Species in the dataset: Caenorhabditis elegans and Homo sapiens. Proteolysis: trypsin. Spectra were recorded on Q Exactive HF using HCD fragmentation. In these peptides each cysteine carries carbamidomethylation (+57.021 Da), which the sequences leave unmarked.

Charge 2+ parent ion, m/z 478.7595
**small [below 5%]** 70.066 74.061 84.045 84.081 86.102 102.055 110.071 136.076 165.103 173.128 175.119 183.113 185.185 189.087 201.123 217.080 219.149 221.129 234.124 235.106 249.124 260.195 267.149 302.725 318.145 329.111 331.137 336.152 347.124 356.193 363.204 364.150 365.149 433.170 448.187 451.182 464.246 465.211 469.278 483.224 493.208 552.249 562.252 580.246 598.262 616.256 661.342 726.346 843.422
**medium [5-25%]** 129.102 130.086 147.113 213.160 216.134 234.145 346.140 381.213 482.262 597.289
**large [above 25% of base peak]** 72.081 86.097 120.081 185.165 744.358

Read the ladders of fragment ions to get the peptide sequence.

A precursor at m/z 478.7595 with charge 2+ means a neutral mass of 955.504 Da.

We read the y series from the C-terminus, starting from water plus a proton (19.018):
y1 147.113: +128.095 = K
y2 234.145: +87.032 = S
y3 381.213: +147.068 = F
y4 482.262: +101.049 = T
y5 597.289: +115.027 = a gap consistent with D
y6 744.358: +147.069 = F
y7 843.422: +99.064 = V
What is left from the last y ion to MH+: 113.09 = L/I

Reading, N- to C-terminus: LVF(115.027 Da)TFSK (unresolved stretches are given as masses). Any L could be I.

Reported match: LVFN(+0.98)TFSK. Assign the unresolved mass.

N(+0.98) weighs 115.027, for the gap of 115.027.
Calculated mass 955.501 Da; observed 955.504 Da.

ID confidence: confident
Peak annotations:
185.17 → a2
86.10 → immonium L/I
72.08 → immonium V
120.08 → immonium F
744.36 → y6
597.29 → y5
213.16 → b2
482.26 → y4
234.15 → y2
381.21 → y3
147.11 → y1
129.10 → y1-H2O
346.14 → int. FN(+0.98)T-H2O
216.13 → y2-H2O
130.09 → y1-NH3
364.15 → int. FN(+0.98)T
84.08 → immonium K-NH3
726.35 → y6-H2O
843.42 → y7
221.13 → int. TF-CO
363.20 → y3-H2O
464.25 → y4-H2O
74.06 → immonium T
451.18 → int. N(+0.98)TFS
235.11 → int. FS
249.12 → int. TF